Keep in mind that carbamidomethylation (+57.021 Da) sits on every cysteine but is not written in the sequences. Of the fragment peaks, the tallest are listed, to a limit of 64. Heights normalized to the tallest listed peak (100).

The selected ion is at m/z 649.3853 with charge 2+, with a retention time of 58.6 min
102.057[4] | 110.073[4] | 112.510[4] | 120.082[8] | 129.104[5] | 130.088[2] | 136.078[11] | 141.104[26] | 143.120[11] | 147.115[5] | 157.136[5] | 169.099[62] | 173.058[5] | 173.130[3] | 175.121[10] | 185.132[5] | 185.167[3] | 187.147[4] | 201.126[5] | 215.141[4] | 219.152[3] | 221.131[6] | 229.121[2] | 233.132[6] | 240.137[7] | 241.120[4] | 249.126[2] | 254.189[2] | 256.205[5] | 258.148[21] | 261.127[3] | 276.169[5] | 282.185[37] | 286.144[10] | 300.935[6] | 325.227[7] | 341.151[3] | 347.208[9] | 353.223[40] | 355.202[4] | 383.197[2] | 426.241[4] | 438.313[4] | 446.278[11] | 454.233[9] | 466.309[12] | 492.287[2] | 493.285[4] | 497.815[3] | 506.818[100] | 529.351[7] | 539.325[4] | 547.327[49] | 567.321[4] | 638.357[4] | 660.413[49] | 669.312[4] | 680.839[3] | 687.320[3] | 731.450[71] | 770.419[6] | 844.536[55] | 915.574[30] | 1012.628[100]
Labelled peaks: 175.121 [y1]; 276.169 [y2]; 347.208 [y3]; 446.278 [y4]; 547.327 [y5]; 660.413 [y6]; 731.450 [y7]; 844.536 [y8]; 915.574 [y9]; 1012.628 [y10]; 506.818 [y10 2+]; 173.058 [b2]; 286.144 [b3]; 383.197 [b4]; 454.233 [b5]; 567.321 [b6]; 638.357 [b7]; 497.815 [y10-H2O 2+]; 258.148 [a3]; 355.202 [a4]; 426.241 [a5]; 539.325 [a6]; 141.104 [internal-PA-CO]; 157.136 [internal-AL-CO]; 169.099 [internal-PA]; 173.130 [internal-TV-CO]; 185.132 [internal-AL]; 187.147 [internal-IT-CO]; 201.126 [internal-TV]; 215.141 [internal-IT]; 282.185 [internal-IPA]; 353.223 [internal-PALA]; 466.309 [internal-PALAI]
Ranking:
1. N[+0.9840]GIPALAITVATR [very high]
Theoretical neutral mass: 1296.7402 Da | Precursor mass error: +12.2 ppm | Intensity explained: 84% | Cleavages seen: 11 of 12 | Observed mass: 1296.756 Da | Residues the ladder does not order: N1-G2

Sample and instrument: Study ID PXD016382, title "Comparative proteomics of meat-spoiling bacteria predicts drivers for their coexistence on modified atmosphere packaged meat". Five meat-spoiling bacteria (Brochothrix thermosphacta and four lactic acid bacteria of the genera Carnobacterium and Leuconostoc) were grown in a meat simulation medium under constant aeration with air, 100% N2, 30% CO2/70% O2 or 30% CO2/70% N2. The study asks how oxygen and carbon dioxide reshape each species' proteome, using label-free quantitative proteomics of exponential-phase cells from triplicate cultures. Sample conditions: material: bacterial cells; medium: meat simulation medium; time: exponential growth phase. Protein cleavage by trypsin. MS2 spectra: HCD, acquired on Q Exactive HF-X.